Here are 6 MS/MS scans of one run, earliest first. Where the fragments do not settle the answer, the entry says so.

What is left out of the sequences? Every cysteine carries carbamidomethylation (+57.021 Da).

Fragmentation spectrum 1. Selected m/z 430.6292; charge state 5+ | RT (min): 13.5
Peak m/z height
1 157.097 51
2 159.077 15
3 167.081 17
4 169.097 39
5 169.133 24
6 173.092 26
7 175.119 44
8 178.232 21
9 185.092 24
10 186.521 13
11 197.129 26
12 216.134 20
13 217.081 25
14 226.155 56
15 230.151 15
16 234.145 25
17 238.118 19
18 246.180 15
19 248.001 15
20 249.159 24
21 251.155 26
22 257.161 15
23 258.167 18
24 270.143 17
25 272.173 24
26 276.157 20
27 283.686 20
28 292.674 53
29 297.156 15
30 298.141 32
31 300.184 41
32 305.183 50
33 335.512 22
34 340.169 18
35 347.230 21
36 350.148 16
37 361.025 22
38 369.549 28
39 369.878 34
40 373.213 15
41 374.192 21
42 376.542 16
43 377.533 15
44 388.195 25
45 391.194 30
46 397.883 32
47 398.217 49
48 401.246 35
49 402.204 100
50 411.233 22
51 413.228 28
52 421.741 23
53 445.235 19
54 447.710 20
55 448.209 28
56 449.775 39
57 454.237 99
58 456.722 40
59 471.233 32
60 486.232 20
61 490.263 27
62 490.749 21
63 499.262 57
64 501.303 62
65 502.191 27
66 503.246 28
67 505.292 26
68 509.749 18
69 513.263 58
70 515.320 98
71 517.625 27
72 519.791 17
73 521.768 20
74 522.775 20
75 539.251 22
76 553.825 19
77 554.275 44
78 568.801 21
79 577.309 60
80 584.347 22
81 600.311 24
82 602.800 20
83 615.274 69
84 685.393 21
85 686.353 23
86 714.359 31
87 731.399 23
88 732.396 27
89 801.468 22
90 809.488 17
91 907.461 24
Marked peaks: {"234.145": "y(2) +SK", "305.183": "y(3) +A", "501.303": "y(5) +PV", "251.155": "y(5)²⁺", "401.246": "y(8)²⁺ +ATK", "449.775": "y(9)²⁺ +P", "300.184": "y(9)³⁺", "471.233": "b(4)", "216.134": "y(2)-H2O", "456.722": "b(8)-H3PO4²⁺", "513.263": "b(9)-H3PO4²⁺", "577.309": "b(10)-H3PO4²⁺"}
Suggested sequence: QRADS[Phospho]RESLKPATKPVASK
Confidence: 50%
Alternatives: QRADSRES[Phospho]LKPATKPVASK, probability 40%

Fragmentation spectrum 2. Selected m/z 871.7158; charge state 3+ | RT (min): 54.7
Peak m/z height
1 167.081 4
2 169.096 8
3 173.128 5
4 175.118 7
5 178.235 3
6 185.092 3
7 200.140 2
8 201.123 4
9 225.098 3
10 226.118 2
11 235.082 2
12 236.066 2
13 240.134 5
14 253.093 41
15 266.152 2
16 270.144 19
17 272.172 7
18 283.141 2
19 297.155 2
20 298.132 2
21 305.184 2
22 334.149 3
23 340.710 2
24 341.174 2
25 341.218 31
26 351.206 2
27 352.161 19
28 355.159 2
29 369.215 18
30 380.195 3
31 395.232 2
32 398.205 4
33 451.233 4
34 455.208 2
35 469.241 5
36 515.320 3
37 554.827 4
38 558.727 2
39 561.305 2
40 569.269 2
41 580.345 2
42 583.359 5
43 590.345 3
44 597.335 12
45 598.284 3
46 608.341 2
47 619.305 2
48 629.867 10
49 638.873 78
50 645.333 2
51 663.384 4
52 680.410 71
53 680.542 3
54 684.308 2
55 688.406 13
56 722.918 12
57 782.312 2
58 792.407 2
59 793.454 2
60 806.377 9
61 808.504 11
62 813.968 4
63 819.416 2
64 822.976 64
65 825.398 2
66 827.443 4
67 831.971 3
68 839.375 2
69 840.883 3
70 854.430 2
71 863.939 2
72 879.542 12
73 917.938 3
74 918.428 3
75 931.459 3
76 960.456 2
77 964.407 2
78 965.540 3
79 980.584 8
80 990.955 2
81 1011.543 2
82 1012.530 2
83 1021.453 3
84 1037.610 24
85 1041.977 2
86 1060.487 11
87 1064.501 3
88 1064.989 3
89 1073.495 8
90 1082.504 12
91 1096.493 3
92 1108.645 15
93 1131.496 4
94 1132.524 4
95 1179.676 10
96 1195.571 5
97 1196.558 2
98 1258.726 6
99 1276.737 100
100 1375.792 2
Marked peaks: {"175.118": "y(1) +R", "1195.571": "y(10)", "598.284": "y(10)²⁺", "684.308": "y(12)²⁺ +GD", "806.377": "y(14)²⁺ +PF", "1131.496": "y(20)²⁺", "253.093": "b(2) +DH", "352.161": "b(3) +V", "960.456": "y(8)-NH3", "840.883": "y(15)-H3PO4²⁺", "1082.504": "y(20)-H3PO4²⁺", "235.082": "b(2)-H2O", "334.149": "b(3)-H2O", "225.098": "a(2)"}
Suggested sequence: DHVPSTPTS[Phospho]PFGDSMESSTELRR
Confidence: 80%
Alternatives: DHVPS[Phospho]TPTSPFGDSMESSTELRR, probability 5%

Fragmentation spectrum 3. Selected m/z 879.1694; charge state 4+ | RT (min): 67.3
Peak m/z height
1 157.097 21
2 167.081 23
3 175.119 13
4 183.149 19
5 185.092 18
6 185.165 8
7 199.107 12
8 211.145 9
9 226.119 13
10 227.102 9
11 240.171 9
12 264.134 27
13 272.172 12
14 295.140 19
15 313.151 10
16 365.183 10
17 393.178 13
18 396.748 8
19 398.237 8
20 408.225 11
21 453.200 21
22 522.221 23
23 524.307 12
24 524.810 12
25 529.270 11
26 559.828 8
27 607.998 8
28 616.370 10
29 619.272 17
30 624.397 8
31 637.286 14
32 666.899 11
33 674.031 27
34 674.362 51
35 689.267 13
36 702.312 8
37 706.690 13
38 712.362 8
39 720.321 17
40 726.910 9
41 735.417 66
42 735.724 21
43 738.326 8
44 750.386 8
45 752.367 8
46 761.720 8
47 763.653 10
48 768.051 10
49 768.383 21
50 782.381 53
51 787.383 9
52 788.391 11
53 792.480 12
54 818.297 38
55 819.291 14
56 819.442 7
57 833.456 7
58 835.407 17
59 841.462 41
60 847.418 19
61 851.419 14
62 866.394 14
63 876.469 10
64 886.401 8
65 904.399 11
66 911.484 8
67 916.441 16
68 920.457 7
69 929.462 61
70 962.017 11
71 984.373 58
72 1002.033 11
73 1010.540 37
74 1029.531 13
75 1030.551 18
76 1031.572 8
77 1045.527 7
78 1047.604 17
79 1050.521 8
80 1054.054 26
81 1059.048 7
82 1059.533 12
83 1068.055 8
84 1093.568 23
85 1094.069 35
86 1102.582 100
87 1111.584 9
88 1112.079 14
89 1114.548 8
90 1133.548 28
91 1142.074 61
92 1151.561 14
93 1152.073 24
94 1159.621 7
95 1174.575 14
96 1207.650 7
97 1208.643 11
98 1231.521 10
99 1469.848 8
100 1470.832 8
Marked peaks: {"175.119": "y(1) +R", "788.391": "y(8)", "1174.575": "y(12)", "787.383": "y(16)²⁺", "851.419": "y(18)²⁺ +GA", "929.462": "y(20)²⁺ +VG", "1029.531": "y(22)²⁺ +SI", "1093.568": "y(24)²⁺ +GA", "1142.074": "y(25)²⁺ +P", "761.720": "y(25)³⁺", "1231.521": "b(13)", "1059.533": "y(11)-H2O", "920.457": "y(20)-H2O²⁺", "738.326": "b(8)-H3PO4", "818.297": "b(8)-H2O", "866.394": "b(10)-H3PO4", "1133.548": "b(13)-H3PO4", "1094.069": "y(24)²⁺ M+1"}
Suggested sequence: QSGT[Phospho]PPGMGAPGIPGASIVGGAGGREPSTTSGGGQLNR
Confidence: 50%
Alternatives: QS[Phospho]GTPPGMGAPGIPGASIVGGAGGREPSTTSGGGQLNR, probability 35%

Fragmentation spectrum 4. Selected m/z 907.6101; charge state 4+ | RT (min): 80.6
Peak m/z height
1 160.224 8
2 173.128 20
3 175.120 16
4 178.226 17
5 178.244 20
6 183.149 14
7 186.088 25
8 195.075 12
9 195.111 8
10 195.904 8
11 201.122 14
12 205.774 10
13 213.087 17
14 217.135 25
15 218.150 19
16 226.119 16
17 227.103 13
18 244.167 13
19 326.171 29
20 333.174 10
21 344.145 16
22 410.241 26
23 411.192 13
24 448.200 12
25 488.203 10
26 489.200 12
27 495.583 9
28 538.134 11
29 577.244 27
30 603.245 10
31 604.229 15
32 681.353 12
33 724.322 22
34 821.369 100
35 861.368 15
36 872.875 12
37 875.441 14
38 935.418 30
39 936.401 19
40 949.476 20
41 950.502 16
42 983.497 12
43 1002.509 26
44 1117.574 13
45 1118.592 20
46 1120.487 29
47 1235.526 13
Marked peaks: {"218.150": "y(2) +AK", "333.174": "y(3) +D", "448.200": "y(4) +D", "577.244": "y(5) +E", "724.322": "y(6) +F", "821.369": "y(7) +P", "411.192": "y(7)²⁺", "935.418": "y(8) +N", "1120.487": "y(11) +GGA", "186.088": "b(2) +GQ", "201.122": "y(2)-NH3", "489.200": "int. PFED", "604.229": "int. PFEDD"}
Suggested sequence: GQT[Phospho]YATEWSDDESGNPFGGNEANGGANPFEDDAK
Confidence: 25%
Alternatives: GQTYATEWS[Phospho]DDESGNPFGGNEANGGANPFEDDAK, probability 20%; GQTYATEWSDDES[Phospho]GNPFGGNEANGGANPFEDDAK, probability 15%; GQTYAT[Phospho]EWSDDESGNPFGGNEANGGANPFEDDAK, probability 15%

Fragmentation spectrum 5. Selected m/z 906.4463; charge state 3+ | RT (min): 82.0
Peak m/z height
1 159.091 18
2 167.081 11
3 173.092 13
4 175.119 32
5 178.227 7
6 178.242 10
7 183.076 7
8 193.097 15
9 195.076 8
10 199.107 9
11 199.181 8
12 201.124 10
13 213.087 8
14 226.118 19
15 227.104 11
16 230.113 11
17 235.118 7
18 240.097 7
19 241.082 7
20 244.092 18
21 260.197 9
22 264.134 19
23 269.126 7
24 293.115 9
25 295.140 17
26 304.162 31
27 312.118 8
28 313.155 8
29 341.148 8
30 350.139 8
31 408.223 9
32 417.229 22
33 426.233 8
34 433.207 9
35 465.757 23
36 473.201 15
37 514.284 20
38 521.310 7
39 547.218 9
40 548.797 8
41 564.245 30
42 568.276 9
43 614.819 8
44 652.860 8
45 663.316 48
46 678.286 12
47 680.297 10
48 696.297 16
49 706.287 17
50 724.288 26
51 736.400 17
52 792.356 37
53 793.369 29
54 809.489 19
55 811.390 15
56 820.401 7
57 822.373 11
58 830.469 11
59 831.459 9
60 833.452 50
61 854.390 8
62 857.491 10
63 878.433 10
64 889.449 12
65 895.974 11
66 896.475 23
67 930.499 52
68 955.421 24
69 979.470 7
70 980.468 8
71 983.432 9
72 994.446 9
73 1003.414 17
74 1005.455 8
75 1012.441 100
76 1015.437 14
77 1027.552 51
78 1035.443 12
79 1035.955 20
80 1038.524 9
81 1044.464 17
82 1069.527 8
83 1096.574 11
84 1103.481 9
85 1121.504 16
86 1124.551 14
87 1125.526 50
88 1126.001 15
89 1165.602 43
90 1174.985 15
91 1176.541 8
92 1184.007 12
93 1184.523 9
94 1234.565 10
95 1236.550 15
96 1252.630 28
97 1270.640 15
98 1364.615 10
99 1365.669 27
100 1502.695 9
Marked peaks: {"175.119": "y(1) +R", "736.400": "y(6)", "833.452": "y(7) +P", "417.229": "y(7)²⁺", "930.499": "y(8) +P", "465.757": "y(8)²⁺", "1027.552": "y(9) +P", "514.284": "y(9)²⁺", "244.092": "b(2) +DQ", "473.201": "b(5) +TGA", "811.390": "b(9)", "408.223": "y(7)-H2O²⁺", "1096.574": "y(10)-H3PO4", "1176.541": "y(10)-H2O", "548.797": "y(10)-H3PO4²⁺", "1270.640": "y(12)-H3PO4", "980.468": "y(19)-H2O²⁺", "568.276": "b(6)-H2O", "793.369": "b(9)-H2O", "226.118": "int. GPA", "230.113": "int. TGA", "426.233": "int. PGASI"}
Suggested sequence: DQTGALGPAPGASILSSS[Phospho]PPPPSTLYR
Confidence: 80%

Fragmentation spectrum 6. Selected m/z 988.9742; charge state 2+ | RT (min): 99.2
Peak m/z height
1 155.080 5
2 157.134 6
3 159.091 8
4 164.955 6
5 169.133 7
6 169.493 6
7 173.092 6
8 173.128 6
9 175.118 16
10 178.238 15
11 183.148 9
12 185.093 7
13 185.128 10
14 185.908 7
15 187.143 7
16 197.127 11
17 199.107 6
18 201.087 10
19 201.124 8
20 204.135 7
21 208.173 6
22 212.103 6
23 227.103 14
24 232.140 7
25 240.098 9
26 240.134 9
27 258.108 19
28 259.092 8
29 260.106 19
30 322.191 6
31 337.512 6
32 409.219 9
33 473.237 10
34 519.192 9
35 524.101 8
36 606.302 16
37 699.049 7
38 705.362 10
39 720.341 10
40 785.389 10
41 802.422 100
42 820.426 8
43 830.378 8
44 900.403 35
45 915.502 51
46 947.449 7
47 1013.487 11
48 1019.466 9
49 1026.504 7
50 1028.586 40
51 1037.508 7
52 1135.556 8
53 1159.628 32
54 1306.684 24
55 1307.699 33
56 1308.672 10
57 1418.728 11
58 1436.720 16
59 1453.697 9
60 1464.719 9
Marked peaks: {"175.118": "y(1) +R", "322.191": "y(2) +F", "409.219": "y(3) +S", "900.403": "y(8)", "1013.487": "y(9) +L", "185.128": "b(2) +LA", "720.341": "b(6)", "606.302": "y(6)-H3PO4", "705.362": "y(7)-H3PO4", "802.422": "y(8)-H3PO4", "915.502": "y(9)-H3PO4", "1028.586": "y(10)-H3PO4", "1159.628": "y(11)-H3PO4", "1306.684": "y(12)-H3PO4", "947.449": "b(8)-NH3", "157.134": "a(2)", "169.133": "int. PV-CO", "197.127": "int. PV", "240.098": "int. QE-H2O", "258.108": "int. QE", "260.106": "int. MQ", "1307.699": "y(12)-H3PO4 M+1"}
Suggested sequence: LAMQEFMILPVGAS[Phospho]SFR
Confidence: 85%
Alternatives: LAMQEFMILPVGASS[Phospho]FR, probability 10%

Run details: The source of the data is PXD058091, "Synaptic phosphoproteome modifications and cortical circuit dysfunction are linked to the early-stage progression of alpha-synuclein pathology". The sample analysed here came from Mus musculus. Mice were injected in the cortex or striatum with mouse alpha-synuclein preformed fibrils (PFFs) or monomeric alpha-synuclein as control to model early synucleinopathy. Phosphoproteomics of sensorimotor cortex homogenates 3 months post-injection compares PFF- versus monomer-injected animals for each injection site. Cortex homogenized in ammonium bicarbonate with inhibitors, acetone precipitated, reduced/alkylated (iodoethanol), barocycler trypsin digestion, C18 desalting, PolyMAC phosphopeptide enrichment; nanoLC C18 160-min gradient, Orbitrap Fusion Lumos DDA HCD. The digestion used trypsin. Acquisition details: instrument Orbitrap Fusion Lumos, fragmentation HCD.